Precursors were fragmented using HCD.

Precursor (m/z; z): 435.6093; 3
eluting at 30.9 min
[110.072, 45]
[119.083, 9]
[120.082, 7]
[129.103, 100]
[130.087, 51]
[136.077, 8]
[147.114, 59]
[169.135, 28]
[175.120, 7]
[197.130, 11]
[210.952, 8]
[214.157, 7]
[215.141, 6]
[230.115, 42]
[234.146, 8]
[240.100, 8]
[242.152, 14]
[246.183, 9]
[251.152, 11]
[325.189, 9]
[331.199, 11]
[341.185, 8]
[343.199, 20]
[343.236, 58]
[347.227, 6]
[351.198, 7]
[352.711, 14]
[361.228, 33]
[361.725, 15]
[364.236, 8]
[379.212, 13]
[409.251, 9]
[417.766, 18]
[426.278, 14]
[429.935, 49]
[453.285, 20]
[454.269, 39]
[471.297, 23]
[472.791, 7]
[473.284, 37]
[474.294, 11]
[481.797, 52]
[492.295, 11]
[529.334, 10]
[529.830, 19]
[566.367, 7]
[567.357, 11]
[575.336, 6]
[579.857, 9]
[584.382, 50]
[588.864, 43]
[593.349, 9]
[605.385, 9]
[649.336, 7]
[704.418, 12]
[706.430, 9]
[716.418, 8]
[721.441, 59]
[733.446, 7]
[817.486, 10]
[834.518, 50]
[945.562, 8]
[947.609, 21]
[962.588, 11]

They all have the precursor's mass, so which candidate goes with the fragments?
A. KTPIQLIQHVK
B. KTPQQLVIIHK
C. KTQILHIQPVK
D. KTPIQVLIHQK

It's C: KTQILHIQPVK.

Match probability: 99%
Peaks accounted for: 110.072 (immonium H), 129.103 (y1-18), 130.087 (y1-17), 147.114 (y1), 169.135 (internal PV-28), 197.130 (internal PV), 214.157 (internal QI-28), 230.115 (internal TQ), 242.152 (internal QI), 246.183 (y2), 251.152 (internal LH), 325.189 (internal QPV), 341.185 (b3-17), 343.199 (internal TQI), 343.236 (y3), 352.711 (b6-17(2+)), 361.228 (b6(2+)), 364.236 (internal ILH), 379.212 (internal HIQ), 409.251 (b7-17(2+)), 417.766 (b7(2+)), 429.935 (p-17(3+)), 453.285 (b4-18), 454.269 (b4-17), 471.297 (b4), 472.791 (b8-18(2+)), 473.284 (b8-17(2+)), 481.797 (b8(2+)), 492.295 (internal QILH), 529.830 (y9-17(2+)), 566.367 (b5-18), 567.357 (b5-17), 579.857 (b10(2+)), 584.382 (b5), 588.864 (y10(2+)), 704.418 (b6-17), 721.441 (b6), 945.562 (b8-17), 947.609 (y8), 962.588 (b8)